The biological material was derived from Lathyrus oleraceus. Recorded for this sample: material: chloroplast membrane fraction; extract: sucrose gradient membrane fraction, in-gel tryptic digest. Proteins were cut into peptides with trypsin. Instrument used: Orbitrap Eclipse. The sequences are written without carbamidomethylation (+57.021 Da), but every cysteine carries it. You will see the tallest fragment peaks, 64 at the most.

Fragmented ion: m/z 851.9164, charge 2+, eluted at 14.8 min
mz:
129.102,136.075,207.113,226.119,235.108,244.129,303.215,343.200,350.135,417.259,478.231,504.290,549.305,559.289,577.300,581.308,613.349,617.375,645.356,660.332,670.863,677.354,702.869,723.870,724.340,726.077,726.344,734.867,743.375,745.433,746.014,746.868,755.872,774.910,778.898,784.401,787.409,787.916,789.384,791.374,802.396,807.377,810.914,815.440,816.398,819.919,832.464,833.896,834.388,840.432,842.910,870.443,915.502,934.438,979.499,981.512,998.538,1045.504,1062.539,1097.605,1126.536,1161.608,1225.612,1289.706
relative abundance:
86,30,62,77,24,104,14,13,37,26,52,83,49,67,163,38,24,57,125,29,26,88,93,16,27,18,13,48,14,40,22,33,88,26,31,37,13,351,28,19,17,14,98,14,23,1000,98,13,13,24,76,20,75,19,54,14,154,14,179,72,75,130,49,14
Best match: AYDKVM[Oxidation]M[Oxidation]SQLSNRK
Confidence in the match: 0.99
Chemical formula: C70H119N21O24S2 | Precursor mass error: +0.2 ppm | Share of listed intensity explained: 69% | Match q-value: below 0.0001 | Protein: Uncharacterized protein (KIW84_030279, A0A9D5AZ73) | Position in protein: 169-182
Labelled peaks:
* 129.102 = y1-H2O
* 136.075 = immonium Y
* 207.113 = a2
* 235.108 = b2
* 303.215 = y2
* 343.200 = int(DKV)
* 350.135 = b3
* 417.259 = y3
* 478.231 = b4
* 504.290 = y4
* 549.305 = a5
* 559.289 = b5-H2O
* 577.300 = b5
* 617.375 = y5
* 645.356 = y11-CH4SO++
* 660.332 = b6-CH4SO
* 677.354 = y11++
* 702.869 = y12-CH4SO++
* 724.340 = b6
* 734.867 = y12++
* 745.433 = y6
* 784.401 = y13-CH4SO++
* 807.377 = b7-CH4SO
* 815.440 = y7-NH3
* 816.398 = y13++
* 819.919 = p-CH4SO++
* 832.464 = y7
* 842.910 = p-H2O++
* 915.502 = y8-CH4SO
* 979.499 = y8
* 1062.539 = y9-CH4SO
* 1126.536 = y9
* 1161.608 = y10-CH4SO
* 1225.612 = y10
* 1289.706 = y11-CH4SO